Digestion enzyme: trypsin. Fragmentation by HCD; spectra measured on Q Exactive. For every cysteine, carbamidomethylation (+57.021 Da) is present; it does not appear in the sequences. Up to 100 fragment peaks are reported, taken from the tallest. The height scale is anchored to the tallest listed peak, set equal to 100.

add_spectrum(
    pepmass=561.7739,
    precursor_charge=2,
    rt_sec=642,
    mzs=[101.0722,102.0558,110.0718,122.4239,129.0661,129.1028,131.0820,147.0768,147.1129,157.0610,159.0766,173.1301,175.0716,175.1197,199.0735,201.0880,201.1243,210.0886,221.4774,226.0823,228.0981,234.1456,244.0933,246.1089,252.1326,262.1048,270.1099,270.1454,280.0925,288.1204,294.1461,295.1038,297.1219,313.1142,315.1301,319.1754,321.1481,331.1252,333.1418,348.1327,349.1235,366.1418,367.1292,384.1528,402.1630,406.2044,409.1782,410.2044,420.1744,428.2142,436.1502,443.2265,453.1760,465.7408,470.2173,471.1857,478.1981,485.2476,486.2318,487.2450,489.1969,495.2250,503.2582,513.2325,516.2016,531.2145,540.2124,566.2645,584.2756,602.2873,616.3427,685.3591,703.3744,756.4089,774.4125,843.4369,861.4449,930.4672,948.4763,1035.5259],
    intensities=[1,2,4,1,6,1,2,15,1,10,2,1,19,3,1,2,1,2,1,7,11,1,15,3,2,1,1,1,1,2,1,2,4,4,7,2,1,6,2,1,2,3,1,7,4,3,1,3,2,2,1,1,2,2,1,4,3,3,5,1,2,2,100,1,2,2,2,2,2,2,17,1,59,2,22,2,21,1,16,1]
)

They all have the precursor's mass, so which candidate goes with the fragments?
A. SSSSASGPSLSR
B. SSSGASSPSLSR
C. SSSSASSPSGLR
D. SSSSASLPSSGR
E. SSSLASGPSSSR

D, peptide SSSSASLPSSGR.

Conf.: near certain, 99%
Fragment assignments: int SA-CO (131.0820) | a2 (147.0768) | b2-H2O (157.0610) | int SA (159.0766) | int SL-CO (173.1301) | b2 (175.0716) | y1 (175.1197) | int SL (201.1243) | int SSA-H2O (228.0981) | b3-H2O (244.0933) | int SSA (246.1089) | b3 (262.1048) | y3 (319.1754) | b4-H2O (331.1252) | int SSSA (333.1418) | b5-H2O (402.1630) | y4 (406.2044) | b5 (420.1744) | y10-H2O 2+ (465.7408) | y5-H2O (485.2476) | y5-NH3 (486.2318) | b6-H2O (489.1969) | y5 (503.2582) | y6 (616.3427) | y7-H2O (685.3591) | y7 (703.3744) | y8-H2O (756.4089) | y8 (774.4125) | y9-H2O (843.4369) | y9 (861.4449) | y10-H2O (930.4672) | y10 (948.4763)